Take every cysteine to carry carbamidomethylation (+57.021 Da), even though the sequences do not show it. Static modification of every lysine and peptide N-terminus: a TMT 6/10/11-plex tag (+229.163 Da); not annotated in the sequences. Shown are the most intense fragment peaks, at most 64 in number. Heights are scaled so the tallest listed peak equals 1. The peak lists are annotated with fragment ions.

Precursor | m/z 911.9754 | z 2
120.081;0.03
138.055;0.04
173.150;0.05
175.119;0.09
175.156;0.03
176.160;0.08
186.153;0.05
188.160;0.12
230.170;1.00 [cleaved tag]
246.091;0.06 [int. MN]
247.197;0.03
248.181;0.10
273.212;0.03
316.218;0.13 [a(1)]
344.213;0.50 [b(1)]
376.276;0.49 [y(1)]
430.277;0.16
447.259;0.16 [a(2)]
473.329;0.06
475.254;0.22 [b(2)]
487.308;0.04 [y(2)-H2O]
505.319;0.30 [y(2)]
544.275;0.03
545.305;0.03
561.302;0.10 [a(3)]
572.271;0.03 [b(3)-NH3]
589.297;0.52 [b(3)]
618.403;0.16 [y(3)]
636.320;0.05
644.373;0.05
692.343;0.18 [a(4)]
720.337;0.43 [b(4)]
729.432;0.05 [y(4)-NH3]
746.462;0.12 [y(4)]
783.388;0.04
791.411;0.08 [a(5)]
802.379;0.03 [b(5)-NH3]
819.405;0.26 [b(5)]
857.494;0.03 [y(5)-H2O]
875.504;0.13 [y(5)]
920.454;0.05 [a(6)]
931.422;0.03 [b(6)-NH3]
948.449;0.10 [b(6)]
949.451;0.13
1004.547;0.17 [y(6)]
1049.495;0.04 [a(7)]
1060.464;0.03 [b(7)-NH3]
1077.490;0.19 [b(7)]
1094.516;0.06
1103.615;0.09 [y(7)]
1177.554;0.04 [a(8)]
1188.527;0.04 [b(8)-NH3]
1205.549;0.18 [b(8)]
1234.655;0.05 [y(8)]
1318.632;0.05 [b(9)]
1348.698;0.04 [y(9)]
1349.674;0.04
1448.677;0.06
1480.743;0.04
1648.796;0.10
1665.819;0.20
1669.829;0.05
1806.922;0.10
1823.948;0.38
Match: NMNMVEEQIEK - 99%
Elemental formula: C71[13C]8H133N17[15N]2O25S2
Explained intensity: 73%
Backbone bonds with an ion: 10 of 10
Peptide ends: one end was not made by the enzyme

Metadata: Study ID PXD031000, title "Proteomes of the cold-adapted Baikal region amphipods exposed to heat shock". The sample was digested using trypsin. Source instrument: Q Exactive. Multiply charged fragments may be listed at their singly charged m/z, since the data were charge-deconvoluted.